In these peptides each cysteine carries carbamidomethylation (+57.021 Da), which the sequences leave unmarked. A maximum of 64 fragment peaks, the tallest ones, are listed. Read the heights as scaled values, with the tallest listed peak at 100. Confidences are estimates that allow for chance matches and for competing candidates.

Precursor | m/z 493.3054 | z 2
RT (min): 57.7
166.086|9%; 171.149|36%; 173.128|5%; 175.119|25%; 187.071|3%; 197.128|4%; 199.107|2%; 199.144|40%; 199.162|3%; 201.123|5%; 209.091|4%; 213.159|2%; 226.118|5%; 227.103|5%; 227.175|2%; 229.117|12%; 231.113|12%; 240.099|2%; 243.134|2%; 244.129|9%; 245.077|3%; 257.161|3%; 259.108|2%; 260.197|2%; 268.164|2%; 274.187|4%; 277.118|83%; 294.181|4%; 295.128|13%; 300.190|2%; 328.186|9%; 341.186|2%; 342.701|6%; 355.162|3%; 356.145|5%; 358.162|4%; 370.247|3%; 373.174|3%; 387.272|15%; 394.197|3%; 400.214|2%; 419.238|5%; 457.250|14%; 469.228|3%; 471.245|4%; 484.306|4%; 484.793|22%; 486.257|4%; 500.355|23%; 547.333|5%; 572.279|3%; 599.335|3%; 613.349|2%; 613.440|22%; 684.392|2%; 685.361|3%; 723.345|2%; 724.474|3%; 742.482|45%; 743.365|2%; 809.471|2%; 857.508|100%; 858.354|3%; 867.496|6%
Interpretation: KDELILVR
Conf.: very strong
Next best: none
Modifications: none
Share of listed intensity explained: 50%
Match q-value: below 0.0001
Species: Aquifex aeolicus
Observed mass: 984.596 Da
Annotation:
ion	m/z
y1	175.12
int. LV	213.16
b2-H2O	226.12
b2-NH3	227.10
int. LI	227.18
int. EL	243.13
b2	244.13
int. DE	245.08
y2-NH3	257.16
y2	274.19
b3-H2O	355.16
b3-NH3	356.15
int. DEL	358.16
y3-NH3	370.25
b3	373.17
y3	387.27
b4-NH3	469.23
int. DELI	471.25
parent-NH3++	484.79
b4	486.26
y4	500.36
b5	599.34
y5	613.44
y6-H2O	724.47
y6	742.48
y7	857.51

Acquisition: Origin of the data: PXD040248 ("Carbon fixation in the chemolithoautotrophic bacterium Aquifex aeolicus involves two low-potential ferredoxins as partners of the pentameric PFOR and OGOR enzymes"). Sample from Aquifex aeolicus. Recorded for this sample: strain: VF5; material: cells; medium: SME mineral medium with thiosulfate under H2/CO2; time: late exponential phase; extract: total protein extract (5% SDS), S-Trap digestion. Proteolysis: trypsin. Run on Q Exactive, fragmented with HCD.